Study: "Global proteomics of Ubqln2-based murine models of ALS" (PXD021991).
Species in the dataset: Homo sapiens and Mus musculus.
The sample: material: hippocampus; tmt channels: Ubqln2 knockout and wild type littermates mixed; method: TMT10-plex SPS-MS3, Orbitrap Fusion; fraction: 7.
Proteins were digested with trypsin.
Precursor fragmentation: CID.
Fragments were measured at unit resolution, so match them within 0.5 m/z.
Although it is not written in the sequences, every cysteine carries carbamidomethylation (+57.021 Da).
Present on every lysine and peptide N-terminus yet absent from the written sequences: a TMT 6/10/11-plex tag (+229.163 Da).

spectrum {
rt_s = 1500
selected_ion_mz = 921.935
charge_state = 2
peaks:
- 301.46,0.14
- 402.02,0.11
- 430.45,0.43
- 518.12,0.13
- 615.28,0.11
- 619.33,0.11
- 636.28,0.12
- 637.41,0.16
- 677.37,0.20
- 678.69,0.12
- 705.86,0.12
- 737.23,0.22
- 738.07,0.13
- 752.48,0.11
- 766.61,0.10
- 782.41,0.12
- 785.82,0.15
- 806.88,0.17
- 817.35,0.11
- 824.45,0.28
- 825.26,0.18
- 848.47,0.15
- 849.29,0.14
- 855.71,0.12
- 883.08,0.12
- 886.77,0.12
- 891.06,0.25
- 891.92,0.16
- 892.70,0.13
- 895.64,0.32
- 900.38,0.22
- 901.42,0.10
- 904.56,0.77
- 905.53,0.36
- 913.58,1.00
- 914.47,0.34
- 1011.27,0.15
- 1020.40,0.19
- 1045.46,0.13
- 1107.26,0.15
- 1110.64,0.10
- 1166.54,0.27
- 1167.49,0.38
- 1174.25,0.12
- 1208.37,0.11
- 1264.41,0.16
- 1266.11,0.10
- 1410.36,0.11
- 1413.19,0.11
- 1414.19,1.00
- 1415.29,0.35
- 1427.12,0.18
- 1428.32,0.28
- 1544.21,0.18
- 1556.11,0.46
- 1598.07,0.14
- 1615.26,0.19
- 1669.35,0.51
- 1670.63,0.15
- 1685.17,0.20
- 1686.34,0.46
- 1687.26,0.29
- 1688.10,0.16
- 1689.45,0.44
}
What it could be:
#1 AESCGNGNSTGYQIR (high, 99%)
Modifications: only the fixed ones | Monoisotopic mass: 1841.8529 Da | Intensity explained: 16% | Bond coverage: 8 of 14 | Protein match: ATP-dependent DNA/RNA helicase DHX36 (Dhx36, Q8VHK9) | Stretches of unproven order: S3-C4, G5-N6, G7-N8, Y12-R15
Labelled peaks:
301.46 → b1
430.45 → b2
619.33 → y5-NH3
636.28 → y5
677.37 → b4
737.23 → y6
738.07 → y6 M+1
824.45 → y7
825.26 → y7 M+1
848.47 → b6
1166.54 → y11
1264.41 → b11